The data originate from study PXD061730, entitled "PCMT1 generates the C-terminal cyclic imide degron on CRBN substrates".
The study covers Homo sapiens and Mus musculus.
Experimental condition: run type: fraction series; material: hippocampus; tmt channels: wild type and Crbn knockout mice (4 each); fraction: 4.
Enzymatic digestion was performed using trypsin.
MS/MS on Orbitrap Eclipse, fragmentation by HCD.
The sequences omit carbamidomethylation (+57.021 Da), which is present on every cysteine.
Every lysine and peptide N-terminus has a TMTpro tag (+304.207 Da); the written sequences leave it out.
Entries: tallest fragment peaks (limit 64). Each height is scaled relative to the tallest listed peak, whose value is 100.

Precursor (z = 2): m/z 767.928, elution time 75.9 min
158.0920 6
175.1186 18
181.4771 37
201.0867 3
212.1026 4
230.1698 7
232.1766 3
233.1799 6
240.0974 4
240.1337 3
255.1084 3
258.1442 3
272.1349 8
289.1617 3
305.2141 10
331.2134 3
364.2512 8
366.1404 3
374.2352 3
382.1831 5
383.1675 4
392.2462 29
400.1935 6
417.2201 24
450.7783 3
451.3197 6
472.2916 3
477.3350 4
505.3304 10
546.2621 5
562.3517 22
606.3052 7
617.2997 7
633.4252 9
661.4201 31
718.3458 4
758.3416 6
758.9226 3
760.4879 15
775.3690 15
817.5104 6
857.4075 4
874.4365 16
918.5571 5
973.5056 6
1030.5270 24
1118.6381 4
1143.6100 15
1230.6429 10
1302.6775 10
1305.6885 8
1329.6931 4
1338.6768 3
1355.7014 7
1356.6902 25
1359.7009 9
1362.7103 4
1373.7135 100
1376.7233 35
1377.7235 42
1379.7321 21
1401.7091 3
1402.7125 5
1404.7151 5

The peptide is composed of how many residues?
12 residues.

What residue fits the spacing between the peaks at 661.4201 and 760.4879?
Between the peaks lies a gap of 99.0678, matching valine (V), for which the residue mass is 99.0684.

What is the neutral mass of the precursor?
Neutral mass: 1533.841 Da; formula: (m/z − 1.00728) × 2.

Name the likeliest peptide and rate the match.
SIGVVGTAEQNR (firm)

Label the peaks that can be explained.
{"158.0920": "y1-NH3", "175.1186": "y1", "201.0867": "int. AE", "240.1337": "int. VGT-H2O", "258.1442": "int. VGT", "272.1349": "y2-NH3", "289.1617": "y2", "305.2141": "cleaved tag", "364.2512": "a1", "392.2462": "b1", "400.1935": "y3-NH3", "417.2201": "y3", "477.3350": "a2", "505.3304": "b2", "546.2621": "y4", "562.3517": "b3", "617.2997": "y5", "633.4252": "a4", "661.4201": "b4", "718.3458": "y6", "758.3416": "y7-NH3", "758.9226": "p-H2O++", "760.4879": "b5", "775.3690": "y7", "817.5104": "b6", "857.4075": "y8-NH3", "874.4365": "y8", "918.5571": "b7", "973.5056": "y9", "1030.5270": "y10", "1118.6381": "b9", "1143.6100": "y11"}

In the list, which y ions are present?
y1, y2, y3, y4, y5, y6, y7, y8, y9, y10 and y11.

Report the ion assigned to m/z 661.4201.
It is b4 at m/z 661.4201: the first 4 residues (SIGV), charge 1+.

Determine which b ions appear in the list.
b1, b2, b3, b4, b5, b6, b7 and b9.

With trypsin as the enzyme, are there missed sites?
The peptide contains none.